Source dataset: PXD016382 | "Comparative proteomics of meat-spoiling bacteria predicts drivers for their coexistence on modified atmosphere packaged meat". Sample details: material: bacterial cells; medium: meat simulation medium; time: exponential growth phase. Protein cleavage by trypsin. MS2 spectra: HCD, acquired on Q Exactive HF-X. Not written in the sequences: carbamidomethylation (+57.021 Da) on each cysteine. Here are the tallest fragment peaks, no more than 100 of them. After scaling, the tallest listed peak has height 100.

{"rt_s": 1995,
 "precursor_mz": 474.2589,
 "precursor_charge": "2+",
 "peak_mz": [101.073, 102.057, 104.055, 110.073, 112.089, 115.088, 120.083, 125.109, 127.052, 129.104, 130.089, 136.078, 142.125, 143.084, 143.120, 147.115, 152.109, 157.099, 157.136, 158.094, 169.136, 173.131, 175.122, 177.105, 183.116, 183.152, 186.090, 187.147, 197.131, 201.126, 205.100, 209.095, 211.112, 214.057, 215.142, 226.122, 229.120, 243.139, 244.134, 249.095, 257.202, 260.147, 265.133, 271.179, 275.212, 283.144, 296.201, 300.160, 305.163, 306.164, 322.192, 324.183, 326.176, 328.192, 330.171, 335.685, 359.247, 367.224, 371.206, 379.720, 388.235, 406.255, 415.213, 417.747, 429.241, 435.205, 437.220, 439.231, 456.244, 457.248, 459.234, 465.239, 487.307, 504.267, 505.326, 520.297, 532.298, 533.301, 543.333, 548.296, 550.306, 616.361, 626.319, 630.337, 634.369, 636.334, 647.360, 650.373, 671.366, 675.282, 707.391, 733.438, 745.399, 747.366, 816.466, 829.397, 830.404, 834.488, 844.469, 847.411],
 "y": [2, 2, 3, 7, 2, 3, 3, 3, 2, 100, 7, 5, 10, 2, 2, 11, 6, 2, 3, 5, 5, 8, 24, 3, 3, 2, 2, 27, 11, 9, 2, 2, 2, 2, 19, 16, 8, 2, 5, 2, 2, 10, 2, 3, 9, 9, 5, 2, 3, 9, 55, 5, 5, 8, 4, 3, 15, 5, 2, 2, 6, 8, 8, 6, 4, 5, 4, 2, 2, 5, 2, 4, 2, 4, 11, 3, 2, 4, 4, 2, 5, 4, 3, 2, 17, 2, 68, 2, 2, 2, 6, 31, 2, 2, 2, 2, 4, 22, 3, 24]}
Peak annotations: 175.12 is y1; 322.19 is y2; 437.22 is y3; 550.31 is y4; 647.36 is y5; 324.18 is y5++; 388.24 is y6++; 626.32 is b6; 158.09 is y1-NH3; 305.16 is y2-NH3; 532.30 is y4-H2O; 630.34 is y5-NH3; 379.72 is y6-NH3++; 283.14 is b3-H2O; 326.18 is PLD internal; 112.09 is imm R-NH3; 120.08 is imm F
Suggested sequence: GDKPLDFR (0.99)
Mods: none
Monoisotopic mass: 946.4872 Da
Intensity explained: 26%
Bonds covered: 6 of 7
Taxon: Carnobacterium divergens
Neutral mass: 946.503 Da